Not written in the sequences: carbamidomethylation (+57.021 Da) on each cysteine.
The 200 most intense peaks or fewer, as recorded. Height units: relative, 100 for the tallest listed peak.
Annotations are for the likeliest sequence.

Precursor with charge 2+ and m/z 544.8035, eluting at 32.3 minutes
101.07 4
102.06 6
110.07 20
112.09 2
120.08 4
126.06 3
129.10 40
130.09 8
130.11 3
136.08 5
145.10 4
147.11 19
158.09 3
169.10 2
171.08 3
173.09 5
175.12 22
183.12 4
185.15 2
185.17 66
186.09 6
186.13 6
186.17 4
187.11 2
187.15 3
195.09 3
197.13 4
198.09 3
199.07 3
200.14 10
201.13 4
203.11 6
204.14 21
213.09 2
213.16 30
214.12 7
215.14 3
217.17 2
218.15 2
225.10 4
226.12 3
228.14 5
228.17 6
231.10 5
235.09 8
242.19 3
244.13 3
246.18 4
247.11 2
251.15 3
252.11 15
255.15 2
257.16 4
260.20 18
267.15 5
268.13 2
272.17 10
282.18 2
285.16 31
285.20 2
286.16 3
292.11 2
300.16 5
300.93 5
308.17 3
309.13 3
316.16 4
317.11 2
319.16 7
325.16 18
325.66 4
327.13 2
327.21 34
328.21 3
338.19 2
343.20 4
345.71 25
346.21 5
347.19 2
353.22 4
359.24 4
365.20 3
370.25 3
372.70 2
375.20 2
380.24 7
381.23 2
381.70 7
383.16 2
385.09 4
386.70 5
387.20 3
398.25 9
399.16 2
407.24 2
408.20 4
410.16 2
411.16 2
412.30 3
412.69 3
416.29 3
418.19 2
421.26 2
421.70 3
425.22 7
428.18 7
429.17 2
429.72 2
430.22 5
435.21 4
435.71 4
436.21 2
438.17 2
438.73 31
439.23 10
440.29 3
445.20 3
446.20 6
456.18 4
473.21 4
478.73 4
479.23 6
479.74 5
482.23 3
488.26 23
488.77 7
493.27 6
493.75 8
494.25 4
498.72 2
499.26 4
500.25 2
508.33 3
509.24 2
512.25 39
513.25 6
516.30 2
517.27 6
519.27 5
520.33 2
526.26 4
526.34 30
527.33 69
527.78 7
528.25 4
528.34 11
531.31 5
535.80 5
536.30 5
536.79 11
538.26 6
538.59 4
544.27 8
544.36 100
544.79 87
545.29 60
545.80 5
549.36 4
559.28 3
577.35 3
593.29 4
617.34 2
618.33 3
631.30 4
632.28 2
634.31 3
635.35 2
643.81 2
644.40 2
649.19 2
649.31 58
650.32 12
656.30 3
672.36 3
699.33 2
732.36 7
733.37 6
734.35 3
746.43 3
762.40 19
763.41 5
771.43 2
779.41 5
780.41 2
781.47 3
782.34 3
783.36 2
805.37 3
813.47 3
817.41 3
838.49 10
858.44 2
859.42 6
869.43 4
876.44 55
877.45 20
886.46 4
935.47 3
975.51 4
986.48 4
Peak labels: y_1 (175.12), y_2 (338.19), y_3 (425.22), y_4 (512.25), y_5 (649.31), y_5++ (325.16), y_6 (762.40), y_6++ (381.70), y_7 (876.44), y_7++ (438.73), y_8 (975.51), y_8++ (488.26), b_2 (213.16), b_3 (327.21), b_4 (440.29), b_5 (577.35), y_1-NH3 (158.09), y_4-H2O (494.25), y_5-H2O (631.30), y_5-H2O++ (316.16), y_6-H2O++ (372.70), y_7-H2O (858.44), y_7-NH3 (859.42), y_7-H2O++ (429.72), y_7-NH3++ (430.22), y_8-NH3++ (479.74), a_2 (185.17), a_4 (412.30), a_5 (549.36), precursor-H2O++ (535.80), int. VN-CO (186.13), int. NL-CO (200.14), int. VN (214.12), int. HS (225.10), int. NL (228.14), int. LH (251.15), int. NLH (365.20), H immonium (110.07), R-NH3 immonium (112.09), Y immonium (136.08), a_2 13C (186.17), y_5++ 13C (325.66), b_3 13C (328.21), y_7++ 13C (439.23), y_8++ 13C (488.77), precursor-H2O++ 13C (536.30), y_5 13C (650.32), y_6 13C (763.41), y_7 13C (877.45)
Suggested sequence: LVNLHSSYR (firm)
Modifications: none
Molecular formula: C48H77N15O14
Calculated mass: 1087.5774 Da
Precursor mass error: +13.8 ppm
Share of listed intensity explained: 37%
Bond coverage: 8 of 8
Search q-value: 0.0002

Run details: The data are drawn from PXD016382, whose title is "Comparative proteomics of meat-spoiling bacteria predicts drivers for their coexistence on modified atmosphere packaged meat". Recorded for this sample: material: bacterial cells; medium: meat simulation medium; time: exponential growth phase. Digest: trypsin. Tandem mass spectra were obtained on Q Exactive HF-X by means of HCD fragmentation.